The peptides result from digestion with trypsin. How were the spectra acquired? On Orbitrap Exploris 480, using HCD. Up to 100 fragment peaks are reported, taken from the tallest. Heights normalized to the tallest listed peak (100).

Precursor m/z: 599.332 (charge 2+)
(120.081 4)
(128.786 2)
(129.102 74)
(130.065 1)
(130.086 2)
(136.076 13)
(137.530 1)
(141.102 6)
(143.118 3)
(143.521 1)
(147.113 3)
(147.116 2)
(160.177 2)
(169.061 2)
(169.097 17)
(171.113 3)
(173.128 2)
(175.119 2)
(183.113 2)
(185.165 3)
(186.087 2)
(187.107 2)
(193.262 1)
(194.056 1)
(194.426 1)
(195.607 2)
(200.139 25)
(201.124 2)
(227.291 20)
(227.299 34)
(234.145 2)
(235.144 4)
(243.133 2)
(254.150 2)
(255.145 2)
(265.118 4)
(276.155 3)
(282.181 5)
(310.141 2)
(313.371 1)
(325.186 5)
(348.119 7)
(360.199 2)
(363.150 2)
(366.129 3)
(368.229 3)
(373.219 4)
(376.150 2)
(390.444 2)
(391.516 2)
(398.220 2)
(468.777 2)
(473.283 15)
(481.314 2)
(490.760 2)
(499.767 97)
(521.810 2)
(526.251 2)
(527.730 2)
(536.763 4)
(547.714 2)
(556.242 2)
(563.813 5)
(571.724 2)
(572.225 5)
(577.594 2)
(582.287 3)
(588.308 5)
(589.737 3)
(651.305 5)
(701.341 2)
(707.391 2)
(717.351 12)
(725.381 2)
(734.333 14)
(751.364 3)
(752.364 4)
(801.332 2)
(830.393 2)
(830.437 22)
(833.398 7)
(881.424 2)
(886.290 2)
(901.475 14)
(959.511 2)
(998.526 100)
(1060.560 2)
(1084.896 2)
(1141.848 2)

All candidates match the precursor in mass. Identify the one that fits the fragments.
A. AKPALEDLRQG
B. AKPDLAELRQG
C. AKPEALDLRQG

Pick A, AKPALEDLRQG. Matched b and y ions: 13 for A, 8 for B and 9 for C.

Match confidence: 0.99
Peak assignments: y9 = 998.526; y9²⁺ = 499.767; b2 = 200.139; y7 = 830.437; internal PA = 169.097; y4 = 473.283; y8 = 901.475; y6 = 717.351; internal PA-CO = 141.102; y5 = 588.308; y10²⁺ = 563.813; internal PAL = 282.181; b4 = 368.229; b7 = 725.381; b2-NH3 = 183.113; y3 = 360.199; internal LE = 243.133; y2-H2O = 186.087; internal PALED = 526.251; y9-H2O²⁺ = 490.760; b5 = 481.314